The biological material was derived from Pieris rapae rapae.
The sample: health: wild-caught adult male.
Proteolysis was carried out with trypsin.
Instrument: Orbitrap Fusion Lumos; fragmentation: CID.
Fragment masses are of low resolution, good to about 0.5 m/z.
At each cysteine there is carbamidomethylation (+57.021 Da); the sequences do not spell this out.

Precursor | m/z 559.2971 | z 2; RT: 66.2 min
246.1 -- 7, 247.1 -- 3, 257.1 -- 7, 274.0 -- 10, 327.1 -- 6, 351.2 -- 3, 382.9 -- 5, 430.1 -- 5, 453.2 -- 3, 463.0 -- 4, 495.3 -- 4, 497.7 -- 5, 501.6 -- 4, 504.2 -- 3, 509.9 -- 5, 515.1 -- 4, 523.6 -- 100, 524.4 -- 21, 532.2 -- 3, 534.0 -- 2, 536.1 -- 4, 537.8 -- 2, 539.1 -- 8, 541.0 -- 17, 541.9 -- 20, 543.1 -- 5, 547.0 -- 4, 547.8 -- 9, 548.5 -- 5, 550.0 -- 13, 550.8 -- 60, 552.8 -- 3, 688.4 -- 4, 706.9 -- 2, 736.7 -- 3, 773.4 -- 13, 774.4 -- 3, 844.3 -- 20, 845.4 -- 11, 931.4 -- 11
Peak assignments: y4 at 430.1 | y7 at 773.4 | y8 at 844.3 | y9 at 931.4 | b2 at 274.0 | b3-H2O at 327.1 | precursor-H2O^2 at 550.0 | y7 13C at 774.4 | y8 13C at 845.4
Peptide matches: {"WSAN(+0.98)DIAIVK": "95%"}
Chemical formula: C51H80N12O16 | Intensity explained: 22% | Bond coverage: 4 of 9 | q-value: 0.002 | Stretches of unproven order: N4-I6, A7-K10